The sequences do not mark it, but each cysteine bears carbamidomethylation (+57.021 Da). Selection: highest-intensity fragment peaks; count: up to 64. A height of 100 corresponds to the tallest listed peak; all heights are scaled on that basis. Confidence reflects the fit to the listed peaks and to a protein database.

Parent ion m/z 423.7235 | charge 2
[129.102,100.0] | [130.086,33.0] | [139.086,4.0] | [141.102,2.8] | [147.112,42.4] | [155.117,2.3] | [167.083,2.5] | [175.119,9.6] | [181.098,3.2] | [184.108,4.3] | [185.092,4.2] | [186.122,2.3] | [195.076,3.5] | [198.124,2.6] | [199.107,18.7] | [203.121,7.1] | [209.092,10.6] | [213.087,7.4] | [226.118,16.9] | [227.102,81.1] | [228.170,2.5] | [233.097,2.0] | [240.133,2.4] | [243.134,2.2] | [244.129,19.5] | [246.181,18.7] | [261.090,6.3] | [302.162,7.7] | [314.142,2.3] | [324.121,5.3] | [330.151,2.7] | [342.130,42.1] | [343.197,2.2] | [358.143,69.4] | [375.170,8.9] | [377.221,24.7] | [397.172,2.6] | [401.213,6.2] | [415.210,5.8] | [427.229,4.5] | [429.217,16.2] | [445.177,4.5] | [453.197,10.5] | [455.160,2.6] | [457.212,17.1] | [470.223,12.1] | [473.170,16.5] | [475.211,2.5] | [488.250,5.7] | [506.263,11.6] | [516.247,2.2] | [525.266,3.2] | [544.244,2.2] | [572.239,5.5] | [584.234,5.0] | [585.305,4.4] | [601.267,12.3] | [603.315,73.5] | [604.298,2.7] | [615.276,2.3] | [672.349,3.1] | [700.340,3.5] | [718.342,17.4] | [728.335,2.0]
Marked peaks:
* 147.112 = y1 +K
* 246.181 = y2 +V
* 377.221 = y3 +M
* 506.263 = y4 +E
* 603.315 = y5 +P
* 302.162 = y5(2+)
* 718.342 = y6 +D
* 244.129 = b2 +KD
* 470.223 = b4 +PE
* 601.267 = b5 +M
* 700.340 = b6 +V
* 129.102 = y1-H2O
* 130.086 = y1-NH3
* 228.170 = y2-H2O
* 488.250 = y4-H2O
* 585.305 = y5-H2O
* 226.118 = b2-H2O
* 227.102 = b2-NH3
* 453.197 = b4-NH3
* 584.234 = b5-NH3
* 415.210 = p-NH3(2+)
* 185.092 = internal-DP-CO
* 213.087 = internal-DP
* 233.097 = internal-EM-CO
* 261.090 = internal-EM
* 324.121 = internal-DPE-H2O
* 342.130 = internal-DPE
* 358.143 = internal-PEM
* 457.212 = internal-PEMV
* 473.170 = internal-DPEM
ID: KDPEMVK (secure, 99%)
Mods: none | Intensity explained: 81% | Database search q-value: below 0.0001 | Organism: Mus musculus | Neutral mass: 845.432 Da | Residues the ladder does not order: none

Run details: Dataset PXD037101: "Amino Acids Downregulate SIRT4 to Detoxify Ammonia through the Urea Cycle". The sample derives from Mus musculus. Cleaved with trypsin. MS/MS on Orbitrap Fusion Lumos, fragmentation by HCD.